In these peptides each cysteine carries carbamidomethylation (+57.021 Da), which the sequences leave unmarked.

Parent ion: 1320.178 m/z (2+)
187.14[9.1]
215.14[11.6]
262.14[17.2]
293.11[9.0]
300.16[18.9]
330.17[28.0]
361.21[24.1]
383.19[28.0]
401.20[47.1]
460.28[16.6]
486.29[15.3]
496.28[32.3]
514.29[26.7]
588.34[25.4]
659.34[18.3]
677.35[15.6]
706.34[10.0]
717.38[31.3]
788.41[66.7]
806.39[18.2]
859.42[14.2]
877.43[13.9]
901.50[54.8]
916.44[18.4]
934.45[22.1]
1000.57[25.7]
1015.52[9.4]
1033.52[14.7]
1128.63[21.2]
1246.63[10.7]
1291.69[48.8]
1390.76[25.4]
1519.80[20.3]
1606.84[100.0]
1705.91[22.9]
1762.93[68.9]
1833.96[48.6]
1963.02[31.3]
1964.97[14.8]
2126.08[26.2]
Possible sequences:
  TLDALYEAGVSEVYQVLAEQVVDK	very high
Molecular formula: C118H187N27O41 | Calculated monoisotopic mass: 2638.3378 Da | Intensity explained: 97% | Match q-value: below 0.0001 | Protein: IS1634-like element ISPlu4 family transposase (GPY51_00370, A0A6L9JH42) | Organism: Photorhabdus laumondii | Measured neutral mass: 2638.341 Da
Labelled peaks: y14 = 1606.84, y16 = 1762.93, y7 = 788.41, y8 = 901.50, y11 = 1291.69, y17 = 1833.96, b4 = 401.20, b5-H2O = 496.28, y18 = 1963.02, y6 = 717.38, b3 = 330.17, b4-H2O = 383.19, b5 = 514.29, y19 = 2126.08, y9 = 1000.57, y5 = 588.34, y12 = 1390.76, y3 = 361.21, y15 = 1705.91, b9 = 934.45, y10 = 1128.63, y13 = 1519.80, int(LDA) = 300.16, b9-H2O = 916.44, b6-H2O = 659.34, b7 = 806.39, y2 = 262.14, y4 = 460.28, b6 = 677.35, a5 = 486.29, b10 = 1033.52, b8-H2O = 859.42, b8 = 877.43, b2 = 215.14, b10-H2O = 1015.52, a2 = 187.14, int(YE) = 293.11

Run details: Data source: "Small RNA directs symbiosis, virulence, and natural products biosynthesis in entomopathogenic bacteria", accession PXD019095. Sample: Photorhabdus laumondii. The peptides result from digestion with trypsin. Acquisition instrument: Q Exactive.